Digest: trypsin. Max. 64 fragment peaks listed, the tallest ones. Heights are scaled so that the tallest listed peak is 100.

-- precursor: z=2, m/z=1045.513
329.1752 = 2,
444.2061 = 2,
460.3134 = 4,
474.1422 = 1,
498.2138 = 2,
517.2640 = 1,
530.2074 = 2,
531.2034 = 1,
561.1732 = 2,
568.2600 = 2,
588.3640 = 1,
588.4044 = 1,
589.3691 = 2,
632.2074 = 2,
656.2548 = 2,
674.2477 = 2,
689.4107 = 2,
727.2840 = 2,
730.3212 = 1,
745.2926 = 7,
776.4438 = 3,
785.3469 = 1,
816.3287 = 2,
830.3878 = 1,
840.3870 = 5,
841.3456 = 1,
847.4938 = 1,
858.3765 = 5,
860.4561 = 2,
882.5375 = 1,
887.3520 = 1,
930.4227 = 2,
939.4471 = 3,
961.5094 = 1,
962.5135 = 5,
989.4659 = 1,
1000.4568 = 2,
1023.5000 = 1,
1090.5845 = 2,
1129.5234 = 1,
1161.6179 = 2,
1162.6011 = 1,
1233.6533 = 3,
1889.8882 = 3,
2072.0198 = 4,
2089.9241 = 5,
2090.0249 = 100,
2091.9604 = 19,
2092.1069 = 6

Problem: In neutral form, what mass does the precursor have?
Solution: 2089.011 Da, obtained as 2 × (m/z − 1.00728).

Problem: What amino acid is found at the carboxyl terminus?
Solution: That is lysine (K).

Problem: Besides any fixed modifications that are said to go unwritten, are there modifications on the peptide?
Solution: Nope.

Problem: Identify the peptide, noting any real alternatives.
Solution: ISQDDDALAAQDASTQSLIK
Est. probability: 0.99

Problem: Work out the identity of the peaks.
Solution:
b3: 329.18
b4: 444.21
y4: 460.31
internal QDDD: 474.14
y5: 588.36
b6-H2O: 656.25
b6: 674.25
y6: 689.41
b7-H2O: 727.28
b7: 745.29
y7: 776.44
a8: 830.39
b8-H2O: 840.39
b8-NH3: 841.35
y8: 847.49
b8: 858.38
y9: 962.51
b10: 1000.46
y10: 1090.58
y11: 1161.62
y18: 1889.89
parent: 2090.02

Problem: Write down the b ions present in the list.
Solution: b3, b4, b6, b7, b8 and b10.

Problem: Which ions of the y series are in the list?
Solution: y4, y5, y6, y7, y8, y9, y10, y11 and y18.

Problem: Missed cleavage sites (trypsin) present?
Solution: The peptide contains none.